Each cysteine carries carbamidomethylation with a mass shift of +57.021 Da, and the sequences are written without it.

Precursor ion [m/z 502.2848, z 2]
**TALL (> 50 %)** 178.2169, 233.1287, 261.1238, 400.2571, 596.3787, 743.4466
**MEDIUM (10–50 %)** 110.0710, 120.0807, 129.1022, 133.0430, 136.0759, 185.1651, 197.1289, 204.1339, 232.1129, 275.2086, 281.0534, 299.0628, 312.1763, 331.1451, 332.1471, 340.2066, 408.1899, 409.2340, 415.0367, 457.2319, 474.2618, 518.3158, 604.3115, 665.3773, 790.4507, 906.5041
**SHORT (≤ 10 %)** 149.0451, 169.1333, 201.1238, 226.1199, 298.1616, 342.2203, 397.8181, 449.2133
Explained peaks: 204.1339 -> y2+ +GK | 400.2571 -> y4+ +PV | 596.3787 -> y6+ +PV | 743.4466 -> y7+ +F | 906.5041 -> y8+ +Y | 261.1238 -> b2+ +PY | 408.1899 -> b3+ +F | 604.3115 -> b5+ +PV | 129.1022 -> y1-H2O+ | 233.1287 -> a2+ | 169.1333 -> internal-PV-CO | 197.1289 -> internal-PV | 120.0807 -> F immonium | 136.0759 -> Y immonium
Ranking:
1) PYFPVPVGK 99%
Matched intensity: 61%
Bond coverage: 5 of 8
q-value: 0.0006
Measured neutral mass: 1002.555 Da
Order not shown by the fragments: P4-V5, P6-V7, G8-K9

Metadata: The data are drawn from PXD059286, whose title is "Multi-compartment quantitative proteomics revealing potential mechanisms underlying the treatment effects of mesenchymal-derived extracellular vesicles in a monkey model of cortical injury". The biological material was derived from Macaca mulatta. Sample details: material: depleted plasma; health: cortical injury of primary motor cortex; time: 14 days after injury (before second infusion). Cleaved with trypsin. Fragmentation was carried out by HCD, with Orbitrap Fusion Lumos as the instrument.